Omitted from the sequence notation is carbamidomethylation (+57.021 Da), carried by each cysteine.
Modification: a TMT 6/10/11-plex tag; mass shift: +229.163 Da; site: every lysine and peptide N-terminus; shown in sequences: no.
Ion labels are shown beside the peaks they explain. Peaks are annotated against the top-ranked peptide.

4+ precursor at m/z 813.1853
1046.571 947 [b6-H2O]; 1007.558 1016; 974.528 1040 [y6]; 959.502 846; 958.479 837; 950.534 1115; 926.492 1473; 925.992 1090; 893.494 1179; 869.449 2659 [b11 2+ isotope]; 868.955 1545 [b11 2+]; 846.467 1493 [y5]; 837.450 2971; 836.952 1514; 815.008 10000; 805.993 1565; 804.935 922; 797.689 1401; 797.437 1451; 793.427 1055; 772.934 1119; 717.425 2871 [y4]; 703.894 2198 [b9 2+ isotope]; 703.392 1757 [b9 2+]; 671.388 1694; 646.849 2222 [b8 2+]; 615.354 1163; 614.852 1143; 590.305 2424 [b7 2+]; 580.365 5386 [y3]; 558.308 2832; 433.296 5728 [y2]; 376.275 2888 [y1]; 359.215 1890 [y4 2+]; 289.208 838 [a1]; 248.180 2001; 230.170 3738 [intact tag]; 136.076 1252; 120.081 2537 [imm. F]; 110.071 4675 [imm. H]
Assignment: SM(+15.99)GGKEDLIW(+15.99)ELLNQAQEHFGK [tentative]
Precursor neutral mass: 3248.712 Da

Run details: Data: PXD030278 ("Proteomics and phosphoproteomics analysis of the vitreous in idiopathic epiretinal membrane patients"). Sample from Homo sapiens. Vitreous lysed with protease and phosphatase inhibitors, acetone-precipitated, trypsin-digested, TMT-labelled, high-pH RP fractionated into 9 fractions, IMAC phosphopeptide enrichment; nanoLC-MS/MS on Orbitrap Exploris 480 with FAIMS, DDA HCD. Sample conditions: material: vitreous humor. The proteins underwent trypsin digestion. Data were collected with HCD fragmentation on Orbitrap Exploris 480.